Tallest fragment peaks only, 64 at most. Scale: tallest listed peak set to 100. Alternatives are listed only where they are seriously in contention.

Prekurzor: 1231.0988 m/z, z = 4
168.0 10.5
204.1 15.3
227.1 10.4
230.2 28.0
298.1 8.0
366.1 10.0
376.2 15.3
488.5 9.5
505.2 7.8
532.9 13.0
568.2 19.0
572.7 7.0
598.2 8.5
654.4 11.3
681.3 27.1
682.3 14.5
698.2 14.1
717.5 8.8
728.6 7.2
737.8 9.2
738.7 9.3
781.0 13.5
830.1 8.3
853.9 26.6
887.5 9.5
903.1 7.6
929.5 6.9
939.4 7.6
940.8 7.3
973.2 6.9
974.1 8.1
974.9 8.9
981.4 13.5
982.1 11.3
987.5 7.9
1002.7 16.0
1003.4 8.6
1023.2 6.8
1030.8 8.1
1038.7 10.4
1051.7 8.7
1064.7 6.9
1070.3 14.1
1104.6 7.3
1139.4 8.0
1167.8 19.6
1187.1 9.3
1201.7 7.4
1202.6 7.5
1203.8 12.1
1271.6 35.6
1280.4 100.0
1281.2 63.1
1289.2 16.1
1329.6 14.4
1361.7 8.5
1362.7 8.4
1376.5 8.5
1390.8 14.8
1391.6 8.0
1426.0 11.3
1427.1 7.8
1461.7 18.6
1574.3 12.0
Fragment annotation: 376.2 = y1 | 505.2 = y2 | 717.5 = y4 | 1030.8 = y15++ | 1329.6 = y22++ | 940.8 = y23+++ | 887.5 = b14++ | 987.5 = b16++ | 1023.2 = b17++ | 1051.7 = b18++ | 1003.4 = y6-H2O | 1139.4 = y18-H3PO4++ | 1167.8 = y19-H3PO4++ | 1361.7 = y23-H3PO4++ | 1426.0 = y25-H3PO4++ | 1574.3 = y28-H3PO4++ | 568.2 = b3-H3PO4 | 681.3 = b4-H3PO4 | 1064.7 = b8-H3PO4 | 532.9 = b8-H3PO4++ | 654.4 = b10-H3PO4++ | 698.2 = b11-H3PO4++ | 903.1 = b15-H3PO4++ | 974.1 = b17-H3PO4++ | 1002.7 = b18-H3PO4++ | 1271.6 = y21-H2O++ or y34-H2O+++ | 1280.4 = y22-H3PO4++ or y21++ | 682.3 = b4-H3PO4 13C
Interpretation: [TMT6plex]-RLS[Phospho]LPNTAWGSPSPEAAGYPGAGAEDEQQQLAANRHS[Phospho]LVEK[TMT6plex] (0.75); [TMT6plex]-RLSLPNT[Phospho]AWGSPSPEAAGYPGAGAEDEQQQLAANRHS[Phospho]LVEK[TMT6plex] (0.10); [TMT6plex]-RLSLPNTAWGS[Phospho]PSPEAAGYPGAGAEDEQQQLAANRHS[Phospho]LVEK[TMT6plex] (0.05)
Localization is not certain.

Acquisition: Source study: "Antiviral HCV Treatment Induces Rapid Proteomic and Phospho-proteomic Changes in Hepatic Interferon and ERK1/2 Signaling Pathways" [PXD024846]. Species sampled: Homo sapiens. Recorded for this sample: material: liver biopsy; clinical group: chronic hepatitis C virus infection; treatment: before and after direct-acting antiviral therapy mixed in TMT plex. The data come from Orbitrap Fusion. Low-resolution MS/MS; allow 0.5 m/z on fragment masses.